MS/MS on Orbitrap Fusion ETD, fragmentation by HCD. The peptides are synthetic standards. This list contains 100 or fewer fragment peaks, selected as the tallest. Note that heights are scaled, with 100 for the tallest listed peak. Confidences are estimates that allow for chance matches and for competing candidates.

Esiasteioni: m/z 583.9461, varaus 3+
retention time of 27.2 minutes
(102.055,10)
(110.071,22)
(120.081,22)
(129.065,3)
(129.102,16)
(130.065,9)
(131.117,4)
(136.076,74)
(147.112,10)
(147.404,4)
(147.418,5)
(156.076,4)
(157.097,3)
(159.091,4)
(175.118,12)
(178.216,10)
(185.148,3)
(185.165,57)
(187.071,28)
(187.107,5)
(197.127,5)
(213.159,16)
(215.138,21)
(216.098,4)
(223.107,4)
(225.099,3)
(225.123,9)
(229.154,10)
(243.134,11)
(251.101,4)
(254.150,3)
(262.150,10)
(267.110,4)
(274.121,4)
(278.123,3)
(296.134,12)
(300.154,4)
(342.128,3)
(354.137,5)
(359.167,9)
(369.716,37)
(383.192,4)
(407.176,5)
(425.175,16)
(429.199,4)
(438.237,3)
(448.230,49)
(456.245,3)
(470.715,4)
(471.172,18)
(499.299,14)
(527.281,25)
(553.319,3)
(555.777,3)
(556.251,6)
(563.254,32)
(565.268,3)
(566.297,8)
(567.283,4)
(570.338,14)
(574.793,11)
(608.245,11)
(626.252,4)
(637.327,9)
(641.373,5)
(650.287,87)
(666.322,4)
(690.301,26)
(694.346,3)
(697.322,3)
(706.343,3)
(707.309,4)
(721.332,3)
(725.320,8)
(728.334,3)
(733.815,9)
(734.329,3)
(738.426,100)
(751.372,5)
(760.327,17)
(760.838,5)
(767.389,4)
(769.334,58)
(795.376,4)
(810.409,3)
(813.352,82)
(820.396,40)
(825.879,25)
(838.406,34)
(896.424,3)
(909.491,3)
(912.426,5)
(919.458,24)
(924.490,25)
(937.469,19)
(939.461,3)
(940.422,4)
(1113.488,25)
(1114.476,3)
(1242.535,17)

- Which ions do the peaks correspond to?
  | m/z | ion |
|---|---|
| 175.118 | y1+ |
| 262.150 | y2+ |
| 448.230 | y3+ |
| 563.254 | y4+ |
| 650.287 | y5+ |
| 813.352 | y6+ |
| 407.176 | y6++ |
| 912.426 | y7+ |
| 1113.488 | y10+ |
| 1242.535 | y11+ |
| 690.301 | y12++ |
| 733.815 | y13++ |
| 769.334 | y14++ |
| 825.879 | y15++ |
| 213.159 | b2+ |
| 637.327 | b6+ |
| 694.346 | b7+ |
| 751.372 | b8+ |
| 838.406 | b9+ |
| 937.469 | b10+ |
| 760.327 | y14-H2O++ |
| 820.396 | b9-H2O+ |
| 919.458 | b10-H2O+ |
| 185.165 | a2+ |
| 810.409 | a9+ |
| 187.071 | int. EG |
| 187.107 | int. SV |
| 223.107 | int. YS-CO |
| 225.099 | int. SH |
| 251.101 | int. YS |
| 267.110 | int. HE |
| 274.121 | int. WS |
| 278.123 | int. ASH-H2O |
| 296.134 | int. ASH |
| 354.137 | int. SHE |
| 425.175 | int. ASHE |
| 102.055 | E immonium |
| 110.071 | H immonium |
| 136.076 | Y immonium |
| 159.091 | W immonium |
| 734.329 | y13++ isotope |
| 760.838 | y14-H2O++ isotope |
| 1114.476 | y10+ isotope |

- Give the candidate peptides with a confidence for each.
    VIASHEGGSVYSDWSR (0.99)

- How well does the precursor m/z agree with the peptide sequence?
  The calculated m/z is 583.9445, so the error is +2.7 ppm.

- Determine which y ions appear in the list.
  y1, y2, y3, y4, y5, y6, y7, y10, y11, y12, y13, y14 and y15.

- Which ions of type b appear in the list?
  b2, b6, b7, b8, b9 and b10.

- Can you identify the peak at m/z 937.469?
  The signal at m/z 937.469 corresponds to b10+, namely the first 10 residues (VIASHEGGSV), charge 1+.